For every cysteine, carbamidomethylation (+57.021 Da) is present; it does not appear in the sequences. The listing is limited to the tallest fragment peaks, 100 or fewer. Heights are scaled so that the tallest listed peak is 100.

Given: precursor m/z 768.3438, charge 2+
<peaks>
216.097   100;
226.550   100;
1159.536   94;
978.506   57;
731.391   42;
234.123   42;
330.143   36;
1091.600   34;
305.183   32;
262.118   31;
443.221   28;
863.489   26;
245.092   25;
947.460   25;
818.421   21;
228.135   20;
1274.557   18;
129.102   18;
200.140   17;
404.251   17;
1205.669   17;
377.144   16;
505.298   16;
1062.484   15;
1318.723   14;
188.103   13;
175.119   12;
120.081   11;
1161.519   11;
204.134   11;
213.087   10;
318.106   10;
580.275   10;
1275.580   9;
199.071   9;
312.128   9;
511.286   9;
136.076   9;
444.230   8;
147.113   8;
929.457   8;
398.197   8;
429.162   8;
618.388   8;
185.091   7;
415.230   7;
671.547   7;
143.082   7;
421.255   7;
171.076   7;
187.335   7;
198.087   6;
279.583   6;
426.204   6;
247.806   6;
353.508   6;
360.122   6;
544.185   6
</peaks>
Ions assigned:
120.081	Imm-F
175.119	y1
234.123	a2
245.092	b2-NH3
262.118	b2
360.122	b3-NH3
377.144	b3
429.162	int PDES
580.275	y11++
731.391	y7
818.421	y8
929.457	y9-H2O
947.460	y9
1062.484	y10
1159.536	y11
1274.557	y12
Likeliest peptide: NFDPDESPSGMLAR (0.99)
Modifications: none | Calculated mass: 1534.6722 Da | Mass error: +0.5 ppm | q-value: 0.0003 | Protein: Rho GDP-dissociation inhibitor (FOMPIDRAFT_1022692, S8EHP0) | Location: 156-169 | Neutral mass: 1534.673 Da | Order not shown by the fragments: N1-F2, P8-A13
Looks chimeric with: NTNLIDGSTLTVTGK, charge 2, m/z 767.41; its peaks: y1 147.113, y2 204.134, b2 216.097, y3 305.183, b3 330.143, y4 404.251, b4 443.221, y5 505.298, y10 978.506, y11 1091.600, y13 1318.723

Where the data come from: This sample is of Fomitopsis pinicola origin. Peptides were generated by digestion with trypsin. Analysis was carried out on Orbitrap Exploris 480.